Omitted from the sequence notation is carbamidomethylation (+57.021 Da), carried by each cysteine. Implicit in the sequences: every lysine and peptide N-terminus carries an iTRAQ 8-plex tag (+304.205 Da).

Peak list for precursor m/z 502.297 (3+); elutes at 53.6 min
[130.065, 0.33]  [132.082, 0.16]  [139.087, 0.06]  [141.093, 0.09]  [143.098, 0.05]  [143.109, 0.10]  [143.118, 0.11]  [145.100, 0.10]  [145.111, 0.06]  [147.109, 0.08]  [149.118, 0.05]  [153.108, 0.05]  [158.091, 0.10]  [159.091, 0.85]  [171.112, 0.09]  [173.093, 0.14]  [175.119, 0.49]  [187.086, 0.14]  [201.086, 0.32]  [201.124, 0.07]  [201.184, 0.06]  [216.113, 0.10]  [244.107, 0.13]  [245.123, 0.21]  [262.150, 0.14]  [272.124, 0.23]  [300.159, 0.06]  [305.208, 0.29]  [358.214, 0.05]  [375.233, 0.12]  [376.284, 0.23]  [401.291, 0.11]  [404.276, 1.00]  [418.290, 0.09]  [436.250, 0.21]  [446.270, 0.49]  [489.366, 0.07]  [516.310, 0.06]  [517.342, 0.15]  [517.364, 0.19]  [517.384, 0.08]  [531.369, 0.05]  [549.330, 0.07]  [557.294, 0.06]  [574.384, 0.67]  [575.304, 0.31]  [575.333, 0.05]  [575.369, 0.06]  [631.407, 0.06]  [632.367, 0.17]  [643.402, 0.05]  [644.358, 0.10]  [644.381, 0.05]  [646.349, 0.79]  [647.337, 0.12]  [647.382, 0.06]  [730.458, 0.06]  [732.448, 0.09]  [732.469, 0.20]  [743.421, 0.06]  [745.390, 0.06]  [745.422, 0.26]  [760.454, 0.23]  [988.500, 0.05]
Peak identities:
143.118	int. LG-CO
158.091	y1-NH3
159.091	immonium W
171.112	int. LG
173.093	int. AE-CO
175.119	y1
201.086	int. AE
201.124	int. LS
216.113	int. GW-CO
244.107	int. GW
245.123	y2-NH3
262.150	y2
272.124	int. AEA
375.233	y3
376.284	a1
404.276	b1
446.270	y4
489.366	a2
517.364	b2
574.384	b3
646.349	y6
732.469	a4
745.422	y7
760.454	b4
Best match: VLGWVAEALSR (99%)
Mods: only the fixed ones | Chemical formula: C62[13C]7H113N18[15N]O18 | Calculated mass: 1503.8716 Da | Backbone bonds with an ion: 9 of 10

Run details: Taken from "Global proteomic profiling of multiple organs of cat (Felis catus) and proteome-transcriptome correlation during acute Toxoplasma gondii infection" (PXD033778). Material from Felis catus was analysed. Sample details: time: 7 days post-infection. Digestion of the proteins employed trypsin. The measurements were made on TripleTOF 5600.